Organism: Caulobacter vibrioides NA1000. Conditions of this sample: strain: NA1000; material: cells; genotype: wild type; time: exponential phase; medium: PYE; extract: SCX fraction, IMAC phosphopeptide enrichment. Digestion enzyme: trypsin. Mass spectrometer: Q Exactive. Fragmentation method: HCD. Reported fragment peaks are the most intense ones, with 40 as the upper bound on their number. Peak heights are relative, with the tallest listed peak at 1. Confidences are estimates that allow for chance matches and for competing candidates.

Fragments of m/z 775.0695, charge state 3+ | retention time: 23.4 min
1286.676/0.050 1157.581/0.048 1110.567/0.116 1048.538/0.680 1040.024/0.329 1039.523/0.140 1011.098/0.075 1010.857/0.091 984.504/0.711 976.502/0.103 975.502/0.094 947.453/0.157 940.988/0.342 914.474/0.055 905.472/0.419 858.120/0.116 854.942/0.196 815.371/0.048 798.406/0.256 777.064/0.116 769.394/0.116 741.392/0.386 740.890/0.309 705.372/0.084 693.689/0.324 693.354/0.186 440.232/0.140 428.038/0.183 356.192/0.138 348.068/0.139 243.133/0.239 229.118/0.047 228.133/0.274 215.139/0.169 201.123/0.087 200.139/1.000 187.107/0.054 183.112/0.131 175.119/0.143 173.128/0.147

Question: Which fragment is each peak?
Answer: y1 +R at 175.119; y4 +HGA at 440.232; y7 +TVE at 769.394; y12^2 at 705.372; y13^2 +A at 740.890; y14^2 +D at 798.406; y15^2 +L at 854.942; y16^2 +T at 905.472; y17^2 +A at 940.988; y18^2 +S at 984.504; y19^2 +Q at 1048.538; b2 +NI at 228.133; b3 +Q at 356.192; b19^2 at 1039.523; y18-H2O^2 at 975.502; y19-NH3^2 at 1040.024; a2 at 200.139; int. TV-CO at 173.128; int. TV-H2O at 183.112; int. TV at 201.123; int. TL at 215.139; int. LD at 229.118; y13^2 iso1 at 741.392

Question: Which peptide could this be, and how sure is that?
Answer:
1. NIQSATLDAQGRLWTVEHGAR, probability 0.99

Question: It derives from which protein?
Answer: Glucose / sorbosone dehydrogenase (CCNA_01575, A0A0H3C7S1), residues 254 to 274.